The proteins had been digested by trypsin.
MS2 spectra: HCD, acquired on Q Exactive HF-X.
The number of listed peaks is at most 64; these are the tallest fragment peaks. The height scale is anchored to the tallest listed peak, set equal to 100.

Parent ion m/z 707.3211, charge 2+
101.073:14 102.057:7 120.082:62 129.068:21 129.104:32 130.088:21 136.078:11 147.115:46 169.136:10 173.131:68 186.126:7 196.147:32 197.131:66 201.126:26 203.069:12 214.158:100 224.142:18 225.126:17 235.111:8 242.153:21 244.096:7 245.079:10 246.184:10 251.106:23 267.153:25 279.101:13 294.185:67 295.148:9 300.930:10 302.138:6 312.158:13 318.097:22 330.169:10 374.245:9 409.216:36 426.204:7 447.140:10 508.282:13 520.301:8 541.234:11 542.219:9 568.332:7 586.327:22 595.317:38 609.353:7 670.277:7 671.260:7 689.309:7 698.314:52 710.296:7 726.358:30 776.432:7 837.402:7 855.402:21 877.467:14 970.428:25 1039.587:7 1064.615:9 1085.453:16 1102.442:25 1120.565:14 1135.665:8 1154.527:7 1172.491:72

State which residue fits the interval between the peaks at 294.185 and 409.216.
The observed gap, 115.031, agrees with the residue mass of aspartate (D), 115.027.

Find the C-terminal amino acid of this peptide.
The residue is lysine (K).

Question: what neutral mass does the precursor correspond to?
Mass (neutral) 1412.628 Da, computed as (m/z − 1.00728) × 2.

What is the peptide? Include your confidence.
QISDDEMSVDFK
Chance of being right: 99%
Not ruled out: none

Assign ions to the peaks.
147.12  y1
294.19  y2
409.22  y3
508.28  y4
595.32  y5
726.36  y6
855.40  y7
970.43  y8
1085.45  y9
1172.49  y10
242.15  b2
129.10  y1-18
130.09  y1-17
224.14  b2-18
225.13  b2-17
312.16  b3-17
426.20  b4-18
541.23  b5-18
542.22  b5-17
670.28  b6-18
671.26  b6-17
1102.44  b10-18
101.07  a1
214.16  a2
698.31  prec-18(2+)
173.13  internal IS-28
201.13  internal IS
203.07  internal SD
245.08  internal DE
302.14  internal SVD
318.10  internal SDD
447.14  internal SDDE
102.06  imm(E)
120.08  imm(F)